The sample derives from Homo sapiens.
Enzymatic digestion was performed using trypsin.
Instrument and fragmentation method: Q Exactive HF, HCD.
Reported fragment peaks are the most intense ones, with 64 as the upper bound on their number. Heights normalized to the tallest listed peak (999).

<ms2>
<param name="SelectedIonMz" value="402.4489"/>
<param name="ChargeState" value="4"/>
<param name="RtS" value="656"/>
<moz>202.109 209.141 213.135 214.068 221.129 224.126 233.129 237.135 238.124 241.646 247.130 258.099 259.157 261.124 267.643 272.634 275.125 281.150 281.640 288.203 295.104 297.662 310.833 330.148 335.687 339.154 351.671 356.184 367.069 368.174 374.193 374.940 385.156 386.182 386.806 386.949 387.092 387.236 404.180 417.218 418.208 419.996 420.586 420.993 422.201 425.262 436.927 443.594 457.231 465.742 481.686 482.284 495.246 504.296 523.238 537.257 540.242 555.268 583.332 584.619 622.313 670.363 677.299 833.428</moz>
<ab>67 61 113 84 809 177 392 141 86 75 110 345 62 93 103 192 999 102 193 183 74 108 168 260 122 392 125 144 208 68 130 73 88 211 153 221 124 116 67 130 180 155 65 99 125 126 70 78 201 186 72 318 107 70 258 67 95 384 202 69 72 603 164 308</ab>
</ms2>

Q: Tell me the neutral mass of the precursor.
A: 1605.766 Da, the result of (m/z minus 1.00728) times 4.

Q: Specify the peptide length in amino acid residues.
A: Its length is 13 residues.

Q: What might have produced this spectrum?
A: HHK(lac)SDPYSTGHLR (confidence 90%)

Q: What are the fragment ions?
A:
- y3 2+, 213.135
- y6 3+, 224.126
- int(PY-CO), 233.129
- b3 2+, 238.124
- y4 2+, 241.646
- a2, 247.130
- int(PY), 261.124
- b4-H2O 2+, 272.634
- b2, 275.125
- b4 2+, 281.640
- y2, 288.203
- y8 3+, 310.833
- b5-H2O 2+, 330.148
- y6 2+, 335.687
- b5 2+, 339.154
- y7 2+, 417.218
- y3, 425.262
- b3-H2O, 457.231
- y8 2+, 465.742
- y4, 482.284
- int(HK(lac)SD), 540.242
- y5, 583.332
- y6, 670.363
- b5, 677.299
- y7, 833.428